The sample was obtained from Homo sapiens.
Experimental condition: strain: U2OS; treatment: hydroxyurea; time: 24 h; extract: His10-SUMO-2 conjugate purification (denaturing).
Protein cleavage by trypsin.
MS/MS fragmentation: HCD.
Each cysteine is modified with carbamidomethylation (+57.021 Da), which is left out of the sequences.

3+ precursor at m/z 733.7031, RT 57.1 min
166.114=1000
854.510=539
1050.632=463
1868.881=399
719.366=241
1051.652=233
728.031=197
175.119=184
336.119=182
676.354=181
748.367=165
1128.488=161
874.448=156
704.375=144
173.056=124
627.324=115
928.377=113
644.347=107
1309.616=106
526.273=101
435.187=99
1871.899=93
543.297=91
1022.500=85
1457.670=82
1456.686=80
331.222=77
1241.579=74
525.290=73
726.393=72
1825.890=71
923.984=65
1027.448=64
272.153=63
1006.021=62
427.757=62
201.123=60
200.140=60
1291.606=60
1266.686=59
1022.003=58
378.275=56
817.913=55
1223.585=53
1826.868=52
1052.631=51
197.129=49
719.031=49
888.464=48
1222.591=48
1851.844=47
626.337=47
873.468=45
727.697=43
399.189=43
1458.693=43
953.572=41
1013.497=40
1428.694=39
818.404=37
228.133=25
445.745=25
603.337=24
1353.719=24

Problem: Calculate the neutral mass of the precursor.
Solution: 2198.087 Da, from (m/z − 1.00728) × 3.

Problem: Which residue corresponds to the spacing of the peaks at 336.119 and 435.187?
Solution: The difference is 99.068, which corresponds to valine (V), residue mass 99.068.

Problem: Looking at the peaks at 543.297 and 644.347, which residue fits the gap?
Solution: With a residue mass of 101.048, threonine (T) matches the gap of 101.050.

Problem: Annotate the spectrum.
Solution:
  166.114 y2++
  173.056 b1
  175.119 y1
  201.123 internal VT
  272.153 y4++
  331.222 y2
  336.119 b2
  435.187 b3
  445.745 y7++
  525.290 y4-H2O
  543.297 y4
  626.337 y5-H2O
  627.324 y5-NH3
  644.347 y5
  676.354 y17+++
  704.375 b5
  726.393 y6-NH3
  727.697 precursor-H2O+++
  728.031 precursor-NH3+++
  748.367 y13++
  874.448 y15-NH3++
  888.464 b7
  923.984 y16-NH3++
  1222.591 b10
  1223.585 b10 M+1
  1291.606 b11-H2O
  1309.616 b11
  1428.694 a12
  1456.686 b12
  1851.844 b16-NH3
  1868.881 b16

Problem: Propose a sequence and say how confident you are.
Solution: [+43.0058]-EYVLRPSYNGSFVTPDRR
Assignment confidence: near certain, 99%